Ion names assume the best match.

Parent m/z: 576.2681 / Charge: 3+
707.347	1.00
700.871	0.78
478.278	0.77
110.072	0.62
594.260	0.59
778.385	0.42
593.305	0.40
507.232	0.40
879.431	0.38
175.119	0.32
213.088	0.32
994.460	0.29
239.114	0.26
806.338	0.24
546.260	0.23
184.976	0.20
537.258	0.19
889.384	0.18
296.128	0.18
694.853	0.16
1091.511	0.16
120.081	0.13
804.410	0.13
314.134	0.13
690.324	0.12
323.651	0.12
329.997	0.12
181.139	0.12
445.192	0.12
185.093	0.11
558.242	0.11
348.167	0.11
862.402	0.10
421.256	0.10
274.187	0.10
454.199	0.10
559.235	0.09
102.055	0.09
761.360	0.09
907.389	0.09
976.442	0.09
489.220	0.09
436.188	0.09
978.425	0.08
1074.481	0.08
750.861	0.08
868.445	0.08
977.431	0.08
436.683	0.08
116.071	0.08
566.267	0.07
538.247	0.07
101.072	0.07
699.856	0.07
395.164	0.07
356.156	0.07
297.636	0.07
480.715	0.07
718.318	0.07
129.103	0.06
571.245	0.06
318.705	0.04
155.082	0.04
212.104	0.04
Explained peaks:
- 175.119: y1
- 274.187: y2
- 421.256: y3
- 478.278: y4
- 593.305: y5
- 707.347: y6
- 778.385: y7
- 879.431: y8
- 994.460: y9
- 1091.511: y10
- 546.260: y10++
- 690.324: y6-NH3
- 761.360: y7-NH3
- 862.402: y8-NH3
- 976.442: y9-H2O
- 977.431: y9-NH3
- 489.220: y9-NH3++
- 1074.481: y10-NH3
- 537.258: y10-H2O++
- 559.235: b11-NH3++
- 155.082: internal GP
- 185.093: internal SP
- 212.104: internal PN
- 213.088: internal PD
- 314.134: internal PDT
- 356.156: internal GPNS
- 110.072: Imm-H
- 120.081: Imm-F
First choice: (ac)-HTGPNSPDTANDGFVR (0.99)
Theoretical neutral mass: 1725.7707 Da | Mass error: +6.8 ppm | Intensity explained: 55% | Measured neutral mass: 1725.782 Da | Order taken from the database: H1-S6

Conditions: Taxonomy: Homo sapiens. Proteins were subjected to digestion with trypsin. Fragmentation was carried out by HCD.